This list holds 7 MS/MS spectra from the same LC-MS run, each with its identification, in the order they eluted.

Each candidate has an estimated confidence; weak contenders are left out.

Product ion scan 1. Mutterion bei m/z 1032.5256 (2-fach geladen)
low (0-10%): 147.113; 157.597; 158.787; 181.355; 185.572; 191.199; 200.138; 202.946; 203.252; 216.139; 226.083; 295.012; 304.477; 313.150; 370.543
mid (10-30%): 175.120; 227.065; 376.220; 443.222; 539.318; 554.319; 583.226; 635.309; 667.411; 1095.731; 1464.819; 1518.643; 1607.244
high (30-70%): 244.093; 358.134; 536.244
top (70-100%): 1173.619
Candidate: DQNIEYKPSQIIVC[+57.0215]TGAK (90%)
Monoisotopic mass: 2063.0357 Da | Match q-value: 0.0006 | Precursor neutral mass: 2063.037 Da
Annotation: {"147.113": "y1", "200.138": "y2-H2O", "226.083": "b2-H2O", "227.065": "b2-NH3", "244.093": "b2", "313.150": "int(PSQ)", "358.134": "b3", "376.220": "y4", "536.244": "y5", "539.318": "int(PSQII)", "583.226": "b5-NH3", "635.309": "y6", "1173.619": "y11"}

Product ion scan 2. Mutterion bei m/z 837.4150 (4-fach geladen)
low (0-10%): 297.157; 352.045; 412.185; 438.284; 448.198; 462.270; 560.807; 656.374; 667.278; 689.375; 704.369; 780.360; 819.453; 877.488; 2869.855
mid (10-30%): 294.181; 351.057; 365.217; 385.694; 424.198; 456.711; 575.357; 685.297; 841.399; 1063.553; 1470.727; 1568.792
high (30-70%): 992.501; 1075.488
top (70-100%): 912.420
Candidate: AQSHSSSINYFGSANKVVYEGKDSTNPLAFK (90%)
Monoisotopic mass: 3345.6266 Da | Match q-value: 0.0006 | Precursor neutral mass: 3345.631 Da
Annotation: {"294.181": "y2", "365.217": "y3", "424.198": "b4", "448.198": "b9-NH3(2+)", "456.711": "b9(2+)", "560.807": "y10(2+)", "575.357": "y5", "667.278": "b7-H2O", "685.297": "b7", "780.360": "b8-H2O", "877.488": "y8", "912.420": "b9", "992.501": "y9", "1075.488": "b10", "1568.792": "y14"}

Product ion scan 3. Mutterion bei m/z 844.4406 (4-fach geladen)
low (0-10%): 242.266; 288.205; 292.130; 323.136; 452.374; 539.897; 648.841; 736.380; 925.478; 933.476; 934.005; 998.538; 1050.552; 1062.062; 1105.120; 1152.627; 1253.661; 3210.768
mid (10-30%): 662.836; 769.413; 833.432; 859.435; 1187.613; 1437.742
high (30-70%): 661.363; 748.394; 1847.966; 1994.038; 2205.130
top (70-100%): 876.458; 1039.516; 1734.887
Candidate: GVMIEHRQVHHLVESLQQTIYQSGSQTLR (90%)
Monoisotopic mass: 3373.7313 Da | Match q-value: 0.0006 | Precursor neutral mass: 3373.733 Da
Annotation: {"288.205": "y2", "292.130": "int(YQ)", "661.363": "y6", "662.836": "b11(2+)", "748.394": "y7", "833.432": "b14(2+)", "859.435": "y8-NH3", "876.458": "y8", "1039.516": "y9", "1050.552": "b9", "1187.613": "b10", "1253.661": "y11", "1437.742": "b12", "1734.887": "b15-H2O", "1847.966": "b16-H2O", "1994.038": "b17", "2205.130": "b19-H2O"}

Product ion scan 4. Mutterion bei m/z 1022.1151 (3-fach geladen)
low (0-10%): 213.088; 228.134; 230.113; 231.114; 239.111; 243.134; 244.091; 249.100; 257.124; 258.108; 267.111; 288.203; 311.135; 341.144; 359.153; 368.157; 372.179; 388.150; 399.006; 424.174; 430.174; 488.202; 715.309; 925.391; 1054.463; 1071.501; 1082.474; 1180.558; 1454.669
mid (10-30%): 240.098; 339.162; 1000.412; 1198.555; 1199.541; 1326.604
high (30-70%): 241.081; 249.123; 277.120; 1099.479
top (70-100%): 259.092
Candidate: EHYGLDNNGVVQQQAEETQEELEFEE (90%)
Monoisotopic mass: 3063.3217 Da | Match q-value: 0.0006 | Precursor neutral mass: 3063.323 Da
Annotation: {"228.134": "int(VQ)", "230.113": "int(TQ)", "239.111": "a2", "240.098": "int(QE-H2O)", "243.134": "int(EL)", "249.100": "b2-H2O", "249.123": "int(EF-CO)", "257.124": "int(QQ)", "258.108": "int(QE)", "259.092": "y2-H2O", "267.111": "b2", "277.120": "int(EF)", "372.179": "int(EEL)", "424.174": "y3", "430.174": "b3", "488.202": "int(EETQ)", "715.309": "b6", "925.391": "b8-H2O", "1000.412": "b9", "1082.474": "b10-NH3", "1099.479": "b10", "1180.558": "b11-H2O", "1198.555": "b11", "1326.604": "b12", "1454.669": "b13"}

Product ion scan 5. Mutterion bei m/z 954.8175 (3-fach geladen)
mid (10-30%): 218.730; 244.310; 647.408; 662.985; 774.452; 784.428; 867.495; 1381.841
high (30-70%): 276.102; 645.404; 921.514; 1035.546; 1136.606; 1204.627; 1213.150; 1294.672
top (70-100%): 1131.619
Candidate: SGMYYVNQRWLGGTLTNFETIQKR (90%)
Monoisotopic mass: 2861.4283 Da | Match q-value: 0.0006 | Precursor neutral mass: 2861.431 Da
Annotation: {"276.102": "b3", "645.404": "y5", "774.452": "y6", "921.514": "y7", "1035.546": "y8", "1136.606": "y9"}

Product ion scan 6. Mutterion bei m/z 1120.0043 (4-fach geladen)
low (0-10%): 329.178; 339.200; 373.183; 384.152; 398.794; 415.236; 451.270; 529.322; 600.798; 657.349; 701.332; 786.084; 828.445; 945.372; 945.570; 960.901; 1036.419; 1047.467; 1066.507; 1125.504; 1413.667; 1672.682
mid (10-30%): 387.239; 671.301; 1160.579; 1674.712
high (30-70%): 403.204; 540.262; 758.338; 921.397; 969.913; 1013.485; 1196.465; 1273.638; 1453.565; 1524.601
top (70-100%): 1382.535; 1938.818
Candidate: IFPAVHYSMGGLWVDYDQMTNIPGLFAAGEC[+57.0215]DYSMHGGNR (90%)
Monoisotopic mass: 4475.9861 Da | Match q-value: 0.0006 | Precursor neutral mass: 4475.988 Da
Annotation: {"403.204": "y4", "415.236": "int(FPAV)", "540.262": "y5", "671.301": "y6", "758.338": "y7", "828.445": "b7", "921.397": "y8", "960.901": "y18-H2O(2+)", "969.913": "y18(2+)", "1036.419": "y9", "1125.504": "y30(3+)", "1196.465": "y10", "1273.638": "b12", "1382.535": "y12", "1453.565": "y13", "1524.601": "y14", "1938.818": "y18"}

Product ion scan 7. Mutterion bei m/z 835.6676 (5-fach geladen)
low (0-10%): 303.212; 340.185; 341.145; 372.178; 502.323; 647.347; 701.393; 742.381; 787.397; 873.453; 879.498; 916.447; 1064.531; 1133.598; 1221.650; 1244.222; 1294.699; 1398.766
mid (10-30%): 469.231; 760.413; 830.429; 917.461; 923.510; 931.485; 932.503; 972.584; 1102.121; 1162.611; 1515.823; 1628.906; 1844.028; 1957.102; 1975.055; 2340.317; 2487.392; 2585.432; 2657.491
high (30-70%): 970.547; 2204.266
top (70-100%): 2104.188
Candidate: LLAETGTTLHMVLHAVFHVFLSKISGQRDIVIGSVTAGR (90%)
Monoisotopic mass: 4173.2885 Da | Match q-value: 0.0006 | Precursor neutral mass: 4173.302 Da
Annotation: {"647.347": "y7", "970.547": "y19-NH3(2+)", "972.584": "y10", "1102.121": "y21(2+)", "1515.823": "y15", "1628.906": "y16", "1844.028": "y18", "1957.102": "y19", "2104.188": "y20", "2340.317": "y22", "2487.392": "y23", "2657.491": "y25"}

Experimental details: Conditions of this sample: organism: Bacillus sp. Digest: trypsin.